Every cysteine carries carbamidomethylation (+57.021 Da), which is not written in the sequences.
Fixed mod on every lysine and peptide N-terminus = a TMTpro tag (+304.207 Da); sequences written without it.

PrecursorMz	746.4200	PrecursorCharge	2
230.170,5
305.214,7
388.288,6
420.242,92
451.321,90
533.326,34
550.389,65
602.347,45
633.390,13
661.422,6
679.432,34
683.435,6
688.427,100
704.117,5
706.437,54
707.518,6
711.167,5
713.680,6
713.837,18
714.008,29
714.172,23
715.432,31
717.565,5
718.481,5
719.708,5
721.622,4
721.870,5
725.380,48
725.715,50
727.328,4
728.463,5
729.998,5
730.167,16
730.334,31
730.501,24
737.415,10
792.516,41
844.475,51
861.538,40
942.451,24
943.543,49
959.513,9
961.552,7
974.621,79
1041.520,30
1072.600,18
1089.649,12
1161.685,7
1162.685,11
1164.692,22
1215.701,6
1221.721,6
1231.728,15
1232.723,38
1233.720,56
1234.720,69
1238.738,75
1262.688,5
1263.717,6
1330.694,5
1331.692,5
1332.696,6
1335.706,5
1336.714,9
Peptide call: DLS(ph)LEVK
Certainty: 0.90
Alternative assignments: DIS(ph)IEVK, probability 0.05
I/L variants: identical fragment masses.
Modified residues: phosphorylation on S3 | Formula: C51[13C]14H113N10[15N]4O22P | Backbone bonds with an ion: 6 of 6 | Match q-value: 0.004
What each peak is, assuming the first:
- y1, 451.321
- y2, 550.389
- y3, 679.432
- y4, 792.516
- y5, 959.513
- y6, 1072.600
- b1, 420.242
- b2, 533.326
- b5, 942.451
- b6, 1041.520
- y3-H2O, 661.422
- y5-H3PO4, 861.538
- y6-H3PO4, 974.621
- b3-H3PO4, 602.347
- b4-H3PO4, 715.432
- b5-H3PO4, 844.475
- b6-H3PO4, 943.543
- p-H2O²⁺, 737.415
- tag ion, 305.214

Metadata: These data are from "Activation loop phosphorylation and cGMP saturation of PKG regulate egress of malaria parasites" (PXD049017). Taxon: Plasmodium falciparum 3D7. Experimental condition: strain: 3D7; material: schizonts; treatment: compound 2 for 2 h then washout for 15 min; extract: phosphopeptides (SMOAC TiO2 and Fe-NTA), high pH reversed-phase fraction; tmt mix: PKG-GFP control, pkg T695A and pkg T695E lines (rapamycin treated), 3 biological x 2 technical replicates; fraction: 4. Digest: trypsin. These are CID spectra acquired on Orbitrap Eclipse.